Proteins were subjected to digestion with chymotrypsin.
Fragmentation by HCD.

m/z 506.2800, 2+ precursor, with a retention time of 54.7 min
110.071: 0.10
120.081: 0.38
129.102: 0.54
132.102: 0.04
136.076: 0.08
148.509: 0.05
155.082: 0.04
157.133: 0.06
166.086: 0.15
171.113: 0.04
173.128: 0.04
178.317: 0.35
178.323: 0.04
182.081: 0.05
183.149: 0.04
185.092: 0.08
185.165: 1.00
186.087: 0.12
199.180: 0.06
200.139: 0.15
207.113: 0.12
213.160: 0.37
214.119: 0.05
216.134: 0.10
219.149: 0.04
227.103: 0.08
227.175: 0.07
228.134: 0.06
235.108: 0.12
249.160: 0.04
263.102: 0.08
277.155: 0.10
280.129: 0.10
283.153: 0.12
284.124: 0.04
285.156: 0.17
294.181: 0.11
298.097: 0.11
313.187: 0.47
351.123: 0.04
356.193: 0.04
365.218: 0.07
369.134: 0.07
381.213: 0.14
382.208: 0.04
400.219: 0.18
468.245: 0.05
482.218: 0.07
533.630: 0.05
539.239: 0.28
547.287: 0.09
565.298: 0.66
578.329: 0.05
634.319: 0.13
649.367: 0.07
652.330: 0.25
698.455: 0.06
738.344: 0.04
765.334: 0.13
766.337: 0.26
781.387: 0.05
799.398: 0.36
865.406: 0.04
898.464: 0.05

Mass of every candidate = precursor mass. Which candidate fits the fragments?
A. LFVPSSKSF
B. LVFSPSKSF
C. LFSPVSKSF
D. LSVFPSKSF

Best fit: B
Matches among the b and y ions: 5 for A, 9 for B, 4 for C and 6 for D.

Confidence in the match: 0.99
Explained peaks: 120.08 = immonium F, 166.09 = y1, 185.09 = int SP, 185.17 = a2, 213.16 = b2, 216.13 = int SK, 235.11 = y2-18, 283.15 = y5^2, 313.19 = int PSK, 381.21 = y3, 400.22 = int SPSK, 468.25 = y4, 547.29 = y5-18, 565.30 = y5, 634.32 = y6-18, 652.33 = y6, 781.39 = y7-18, 799.40 = y7, 898.46 = y8
Probable second peptide in the scan: HC[Carbamidomethyl]ALGPEVANVAKF (3+, m/z 504.93): 294.18 = y2, 298.10 = b2, 365.22 = y3, 369.13 = b3, 482.22 = b4, 539.24 = b5, 578.33 = y5, 649.37 = y6, 765.33 = b7